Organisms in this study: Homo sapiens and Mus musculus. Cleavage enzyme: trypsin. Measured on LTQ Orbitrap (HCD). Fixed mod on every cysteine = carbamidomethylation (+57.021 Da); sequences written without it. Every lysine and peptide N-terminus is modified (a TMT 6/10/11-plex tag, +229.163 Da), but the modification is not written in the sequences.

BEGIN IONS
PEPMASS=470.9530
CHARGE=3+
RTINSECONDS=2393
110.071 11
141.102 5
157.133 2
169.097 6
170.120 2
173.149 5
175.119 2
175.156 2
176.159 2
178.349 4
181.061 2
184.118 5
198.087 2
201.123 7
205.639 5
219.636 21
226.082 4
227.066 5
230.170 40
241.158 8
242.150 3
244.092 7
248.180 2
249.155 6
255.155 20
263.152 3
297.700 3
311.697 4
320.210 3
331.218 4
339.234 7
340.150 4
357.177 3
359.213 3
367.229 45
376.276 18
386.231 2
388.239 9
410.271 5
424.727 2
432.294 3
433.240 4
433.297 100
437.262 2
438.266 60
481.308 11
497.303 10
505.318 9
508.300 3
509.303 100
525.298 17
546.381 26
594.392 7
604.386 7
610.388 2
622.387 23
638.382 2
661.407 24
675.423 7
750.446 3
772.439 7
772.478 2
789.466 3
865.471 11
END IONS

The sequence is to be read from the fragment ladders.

A precursor at m/z 470.9530 with charge 3+ means a neutral mass of 1409.837 Da.

y ladder as read from the C-terminus, with water plus a proton (19.018) as the base:
y1 376.276: +357.258 = K(+229.16)
y2 433.297: +57.021 = G
y3 546.381: +113.084 = L/I
y4 661.407: +115.026 = D
y5 789.466: +128.059 = Q
Interval from the last y ion to the full peptide (MH+): 621.38 = a gap (residues unknown)

The b series is read from the N-terminus and starts from a proton (1.007):
b1 367.229: +366.222 = H with the terminal +229.16
b2 438.266: +71.037 = A
b3 509.303: +71.037 = A
b4 622.387: +113.084 = L/I
b5 750.446: +128.059 = Q
b6 865.471: +115.025 = D
Final b -> MH+ less water: 527.36 = a gap (residues unknown)

The sequence assigned to this spectrum is HAALQDIGK, and its computed mass is 1409.840 Da. These steps cannot tell L from I.

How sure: 99%
Peaks accounted for:
immonium H: 110.071
b1^2+: 184.118
b2^2+: 219.636
intact tag: 230.170
internal LQ: 242.150
internal QD: 244.092
b3^2+: 255.155
b4^2+: 311.697
a1: 339.234
internal LQD: 357.177
b1: 367.229
y1: 376.276
y5-18^2+: 386.231
a2: 410.271
b6-17^2+: 424.727
b6^2+: 433.240
y2: 433.297
b2: 438.266
a3: 481.308
b3: 509.303
y3: 546.381
a4: 594.392
b4: 622.387
y4: 661.407
b5: 750.446
y5-17: 772.439
y5: 789.466
b6: 865.471